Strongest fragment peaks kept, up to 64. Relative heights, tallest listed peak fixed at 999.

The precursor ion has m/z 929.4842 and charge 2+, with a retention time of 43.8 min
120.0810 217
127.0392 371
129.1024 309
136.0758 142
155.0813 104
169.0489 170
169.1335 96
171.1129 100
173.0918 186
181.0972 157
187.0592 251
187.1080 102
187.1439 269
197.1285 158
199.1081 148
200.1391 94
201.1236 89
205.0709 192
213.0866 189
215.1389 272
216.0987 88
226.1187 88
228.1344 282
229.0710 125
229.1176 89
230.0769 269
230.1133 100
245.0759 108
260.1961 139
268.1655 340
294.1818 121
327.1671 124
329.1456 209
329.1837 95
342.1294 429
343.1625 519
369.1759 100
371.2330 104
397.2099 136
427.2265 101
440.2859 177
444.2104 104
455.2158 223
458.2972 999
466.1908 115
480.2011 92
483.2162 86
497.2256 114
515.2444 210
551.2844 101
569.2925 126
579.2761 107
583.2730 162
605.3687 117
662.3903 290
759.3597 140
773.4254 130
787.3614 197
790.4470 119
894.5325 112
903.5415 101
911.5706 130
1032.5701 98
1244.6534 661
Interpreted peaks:
260.1961	y2 +IK
458.2972	y4 +PT
605.3687	y5 +F
662.3903	y6 +G
790.4470	y7 +Q
903.5415	y8 +I
1032.5701	y9 +E
1244.6534	y11 +PD
173.0918	b2 +AT
515.2444	b5 +LND
129.1024	y1-H2O
440.2859	y4-H2O
773.4254	y7-NH3
155.0813	b2-H2O
268.1655	b3-H2O
497.2256	b5-H2O
329.1456	internal NDV
329.1837	internal TLN
342.1294	internal PDE
343.1625	internal LND
444.2104	internal TLND
455.2158	internal PDEI
583.2730	internal PDEIQ
120.0810	imm(F)
Suggested sequence: ATLNDVPDEIQGFPTIK
Probability correct: 99%
Mods: none
Formula: C83H132N20O28
Monoisotopic mass: 1856.9520 Da
Precursor mass error: +1.0 ppm
Share of listed intensity explained: 51%
Bonds covered: 10 of 16
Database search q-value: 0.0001
Residues whose order the peaks leave open: A1-T2, L3-D5, P7-D8, P14-T15, I16-K17

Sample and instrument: The study profiles surface-exposed and secreted proteins of allergenic fungal conidia by trypsin shaving, comparing the Aspergillus fumigatus surface proteome across growth temperatures and germination stages, and extends the comparison to Alternaria alternata, Penicillium rubens and Cladosporium herbarum. Sample conditions: organism: Alternaria alternata; material: resting conidia. The sample was digested using trypsin. Data acquired on Q Exactive.